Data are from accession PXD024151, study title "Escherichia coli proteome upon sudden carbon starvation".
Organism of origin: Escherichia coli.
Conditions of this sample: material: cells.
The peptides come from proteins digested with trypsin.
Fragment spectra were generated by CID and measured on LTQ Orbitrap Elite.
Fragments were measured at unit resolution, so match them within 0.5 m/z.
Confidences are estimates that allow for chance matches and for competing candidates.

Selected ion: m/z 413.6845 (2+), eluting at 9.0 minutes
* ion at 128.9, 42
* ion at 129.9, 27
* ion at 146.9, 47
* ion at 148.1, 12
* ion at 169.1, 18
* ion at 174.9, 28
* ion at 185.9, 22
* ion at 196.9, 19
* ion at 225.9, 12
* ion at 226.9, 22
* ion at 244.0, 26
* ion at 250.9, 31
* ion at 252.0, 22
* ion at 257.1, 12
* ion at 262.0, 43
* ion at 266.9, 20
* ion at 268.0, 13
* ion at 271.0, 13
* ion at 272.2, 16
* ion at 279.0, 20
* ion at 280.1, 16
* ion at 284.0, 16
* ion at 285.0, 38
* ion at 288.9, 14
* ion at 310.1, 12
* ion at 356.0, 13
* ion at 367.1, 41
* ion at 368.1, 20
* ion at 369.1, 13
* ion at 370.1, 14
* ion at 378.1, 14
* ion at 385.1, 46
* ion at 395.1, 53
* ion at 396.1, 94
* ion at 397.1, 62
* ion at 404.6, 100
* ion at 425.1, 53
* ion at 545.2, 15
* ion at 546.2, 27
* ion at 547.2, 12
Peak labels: 146.9 y1 +K; 262.0 y2 +D; 425.1 y3 +Y; 244.0 b2 +QD; 225.9 b2-18; 226.9 b2-17; 284.0 b3-17; 404.6 parent-18^2
Top hit: QDGTYDK
Match confidence: very high
Other contenders: none
Mods: none
Formula: C34H51N9O15
Calculated mass: 825.3505 Da
Error: +4.8 ppm
Backbone bonds with an ion: 4 of 6
Protein: Lysine/arginine/ornithine-binding periplasmic protein (argT, P09551)
Species: Escherichia coli
Observed mass: 825.354 Da